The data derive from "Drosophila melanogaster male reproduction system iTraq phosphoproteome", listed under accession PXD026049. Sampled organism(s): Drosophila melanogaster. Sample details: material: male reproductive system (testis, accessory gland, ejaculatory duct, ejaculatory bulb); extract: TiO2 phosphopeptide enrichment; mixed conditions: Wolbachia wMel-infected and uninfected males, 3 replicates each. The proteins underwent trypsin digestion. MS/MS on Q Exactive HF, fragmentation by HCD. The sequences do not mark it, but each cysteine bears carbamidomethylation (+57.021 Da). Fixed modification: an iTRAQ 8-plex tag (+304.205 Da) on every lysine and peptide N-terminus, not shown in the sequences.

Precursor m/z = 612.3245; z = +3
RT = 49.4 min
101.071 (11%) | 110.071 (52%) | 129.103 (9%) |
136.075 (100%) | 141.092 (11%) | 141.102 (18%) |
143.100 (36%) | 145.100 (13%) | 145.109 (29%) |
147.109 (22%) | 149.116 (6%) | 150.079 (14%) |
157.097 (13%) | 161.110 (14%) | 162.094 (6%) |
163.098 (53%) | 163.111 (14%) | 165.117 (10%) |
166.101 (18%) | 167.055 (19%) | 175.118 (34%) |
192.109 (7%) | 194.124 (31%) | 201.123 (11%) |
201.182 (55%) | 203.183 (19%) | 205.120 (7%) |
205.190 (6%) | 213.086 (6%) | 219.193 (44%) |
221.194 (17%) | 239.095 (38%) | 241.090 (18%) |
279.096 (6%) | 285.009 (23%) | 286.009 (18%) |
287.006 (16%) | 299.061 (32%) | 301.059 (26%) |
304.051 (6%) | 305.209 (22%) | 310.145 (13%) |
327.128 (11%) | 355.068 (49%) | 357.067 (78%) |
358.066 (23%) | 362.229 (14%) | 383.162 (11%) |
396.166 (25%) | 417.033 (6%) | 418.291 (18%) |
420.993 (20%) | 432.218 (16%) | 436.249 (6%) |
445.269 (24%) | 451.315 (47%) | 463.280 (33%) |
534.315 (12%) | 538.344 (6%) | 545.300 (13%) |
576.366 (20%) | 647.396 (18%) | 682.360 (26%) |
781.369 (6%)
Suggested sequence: GTIAYDIDHIQER, probability 99%
Modifications: only the fixed ones
Mass error: -0.6 ppm
Stretches of unproven order: Y5-D8, Q11-E12
Annotation:
101.071 (11%) imm. Q | 110.071 (52%) imm. H | 129.103 (9%) none |
136.075 (100%) imm. Y | 141.092 (11%) none | 141.102 (18%) none |
143.100 (36%) none | 145.100 (13%) none | 145.109 (29%) none |
147.109 (22%) none | 149.116 (6%) none | 150.079 (14%) none |
157.097 (13%) none | 161.110 (14%) none | 162.094 (6%) none |
163.098 (53%) none | 163.111 (14%) none | 165.117 (10%) none |
166.101 (18%) none | 167.055 (19%) none | 175.118 (34%) y(1) |
192.109 (7%) none | 194.124 (31%) none | 201.123 (11%) none |
201.182 (55%) none | 203.183 (19%) none | 205.120 (7%) none |
205.190 (6%) none | 213.086 (6%) none | 219.193 (44%) none |
221.194 (17%) none | 239.095 (38%) none | 241.090 (18%) none |
279.096 (6%) none | 285.009 (23%) none | 286.009 (18%) none |
287.006 (16%) none | 299.061 (32%) none | 301.059 (26%) none |
304.051 (6%) none | 305.209 (22%) intact tag | 310.145 (13%) none |
327.128 (11%) none | 355.068 (49%) none | 357.067 (78%) none |
358.066 (23%) none | 362.229 (14%) b(1) | 383.162 (11%) none |
396.166 (25%) none | 417.033 (6%) none | 418.291 (18%) none |
420.993 (20%) none | 432.218 (16%) y(3) | 436.249 (6%) none |
445.269 (24%) b(2)-H2O | 451.315 (47%) none | 463.280 (33%) b(2) |
534.315 (12%) none | 538.344 (6%) none | 545.300 (13%) y(4) |
576.366 (20%) b(3) | 647.396 (18%) b(4) | 682.360 (26%) y(5) |
781.369 (6%) none